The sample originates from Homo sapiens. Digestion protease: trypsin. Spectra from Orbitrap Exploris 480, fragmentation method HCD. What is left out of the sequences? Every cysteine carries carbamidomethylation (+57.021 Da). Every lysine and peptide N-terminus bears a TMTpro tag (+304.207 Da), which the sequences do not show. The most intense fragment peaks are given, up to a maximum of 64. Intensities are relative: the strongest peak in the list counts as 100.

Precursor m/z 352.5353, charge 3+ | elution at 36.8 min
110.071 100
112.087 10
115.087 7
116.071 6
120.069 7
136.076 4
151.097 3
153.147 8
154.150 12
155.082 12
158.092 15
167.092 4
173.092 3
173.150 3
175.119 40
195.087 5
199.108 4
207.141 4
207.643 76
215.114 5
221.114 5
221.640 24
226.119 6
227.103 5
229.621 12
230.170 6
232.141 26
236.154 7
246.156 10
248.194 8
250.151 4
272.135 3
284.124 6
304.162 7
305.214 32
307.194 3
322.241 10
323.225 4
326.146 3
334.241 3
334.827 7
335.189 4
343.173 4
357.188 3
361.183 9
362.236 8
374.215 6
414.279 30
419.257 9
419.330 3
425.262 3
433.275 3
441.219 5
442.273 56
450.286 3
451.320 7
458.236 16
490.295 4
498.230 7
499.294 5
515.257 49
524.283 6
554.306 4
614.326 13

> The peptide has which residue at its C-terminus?
Arginine, i.e. R.

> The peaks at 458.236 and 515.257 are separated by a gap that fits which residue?
Spacing 57.021 -> glycine (G), residue mass 57.021.

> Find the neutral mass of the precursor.
1054.584 Da; that is (m/z − 1.00728) times 3.

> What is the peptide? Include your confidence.
HVGPEGR - 99%

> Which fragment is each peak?
  175.119 y1 +R
  232.141 y2 +G
  361.183 y3 +E
  458.236 y4 +P
  229.621 y4^2+
  515.257 y5 +G
  614.326 y6 +V
  442.273 b1 +H
  221.640 b1^2+
  158.092 y1-NH3
  215.114 y2-NH3
  343.173 y3-H2O
  498.230 y5-NH3
  414.279 a1
  155.082 internal GP
  199.108 internal PE-CO
  227.103 internal PE
  284.124 internal GPE
  110.071 H immonium
  112.087 R-NH3 immonium
  305.214 cleaved tag

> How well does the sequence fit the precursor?
By calculation the m/z is 352.5354, which means an error of -0.3 ppm.

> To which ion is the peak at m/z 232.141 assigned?
The ion y2 gives the peak at m/z 232.141; it corresponds to the last 2 residues (GR), charge 1+.